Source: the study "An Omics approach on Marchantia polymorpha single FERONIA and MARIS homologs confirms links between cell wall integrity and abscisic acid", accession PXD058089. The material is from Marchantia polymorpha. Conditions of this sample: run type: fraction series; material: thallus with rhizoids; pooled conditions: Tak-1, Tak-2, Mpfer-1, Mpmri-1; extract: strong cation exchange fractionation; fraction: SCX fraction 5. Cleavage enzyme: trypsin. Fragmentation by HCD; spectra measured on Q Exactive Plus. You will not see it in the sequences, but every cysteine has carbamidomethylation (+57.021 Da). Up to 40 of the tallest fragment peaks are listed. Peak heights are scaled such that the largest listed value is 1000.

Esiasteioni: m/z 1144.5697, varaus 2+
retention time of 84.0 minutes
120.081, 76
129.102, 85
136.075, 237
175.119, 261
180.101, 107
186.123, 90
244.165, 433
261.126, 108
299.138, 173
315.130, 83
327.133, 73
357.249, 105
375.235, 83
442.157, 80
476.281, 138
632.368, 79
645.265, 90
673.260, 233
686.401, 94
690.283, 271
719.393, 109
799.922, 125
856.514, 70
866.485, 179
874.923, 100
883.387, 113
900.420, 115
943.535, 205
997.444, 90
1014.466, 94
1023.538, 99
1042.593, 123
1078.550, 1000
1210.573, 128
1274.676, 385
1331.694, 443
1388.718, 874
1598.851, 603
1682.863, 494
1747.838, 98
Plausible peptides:
* IM(ox)SNNNPIGGPVPDFSGVTSIR (prob. 99%)
Modifications: oxidation on M2; Elemental formula: C98H158N28O33S; Calculated monoisotopic mass: 2287.1267 Da; Intensity explained: 66%; Cleavages seen: 12 of 21; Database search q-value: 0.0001; Protein match: Protein kinase domain-containing protein (AXG93_2865s1050, A0A176W6P8); Position in protein: 160-181; Organism: Marchantia polymorpha; Precursor neutral mass: 2287.125 Da
Fragment ions: 120.081 = imm. F, 175.119 = y1, 261.126 = b2, 375.235 = y3, 476.281 = y4, 632.368 = y6, 673.260 = b6-NH3, 690.283 = b6, 719.393 = y7, 799.922 = y16^2+, 866.485 = y8, 883.387 = b8-NH3, 900.420 = b8, 997.444 = b10-NH3, 1014.466 = b10, 1078.550 = y10, 1210.573 = b12, 1274.676 = y12, 1331.694 = y13, 1388.718 = y14, 1598.851 = y16